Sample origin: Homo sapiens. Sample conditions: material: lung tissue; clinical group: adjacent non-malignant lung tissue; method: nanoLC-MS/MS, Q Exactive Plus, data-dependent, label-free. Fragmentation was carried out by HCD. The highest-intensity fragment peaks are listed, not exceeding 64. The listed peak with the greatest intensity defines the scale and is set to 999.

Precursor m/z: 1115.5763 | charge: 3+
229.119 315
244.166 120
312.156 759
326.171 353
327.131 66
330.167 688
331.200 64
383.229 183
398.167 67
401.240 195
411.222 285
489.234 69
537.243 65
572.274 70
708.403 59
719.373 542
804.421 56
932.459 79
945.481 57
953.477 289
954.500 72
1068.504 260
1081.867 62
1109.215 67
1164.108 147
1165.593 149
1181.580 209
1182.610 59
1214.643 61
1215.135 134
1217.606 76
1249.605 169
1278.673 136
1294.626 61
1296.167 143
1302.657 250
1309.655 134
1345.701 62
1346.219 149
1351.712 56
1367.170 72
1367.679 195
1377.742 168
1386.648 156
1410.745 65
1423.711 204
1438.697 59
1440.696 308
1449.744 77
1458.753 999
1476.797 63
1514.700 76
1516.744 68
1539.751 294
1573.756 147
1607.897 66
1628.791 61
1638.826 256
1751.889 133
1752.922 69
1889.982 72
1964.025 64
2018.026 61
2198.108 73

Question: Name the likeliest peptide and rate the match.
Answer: LDTVPEVYTPVLEHLVVMQIDSFPQYSPK, probability 0.99

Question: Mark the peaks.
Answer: 229.119 [b2+], 244.166 [y2+], 312.156 [b3-H2O+], 326.171 [internal VPE], 330.167 [b3+], 331.200 [y3+], 411.222 [b4-H2O+], 489.234 [internal PEVY], 719.373 [y6+], 953.477 [y8+], 1068.504 [y9+], 1164.108 [y20++], 1181.580 [y10+], 1214.643 [b11+], 1296.167 [y22++], 1309.655 [y11+], 1345.701 [y23++], 1440.696 [y12+], 1449.744 [y25-H2O++], 1458.753 [y25++], 1539.751 [y13+], 1638.826 [y14+], 1751.889 [y15+], 2018.026 [y17+]

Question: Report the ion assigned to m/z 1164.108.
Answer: m/z 1164.108 is y20++: the last 20 residues (PVLEHLVVMQIDSFPQYSPK), charge 2+.

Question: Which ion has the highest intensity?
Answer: m/z 1458.753 is labelled y25++, which refers to the last 25 residues (PEVYTPVLEHLVVMQIDSFPQYSPK), charge 2+.

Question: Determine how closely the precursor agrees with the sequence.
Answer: Calculated m/z: 1115.5756; error: +0.6 ppm.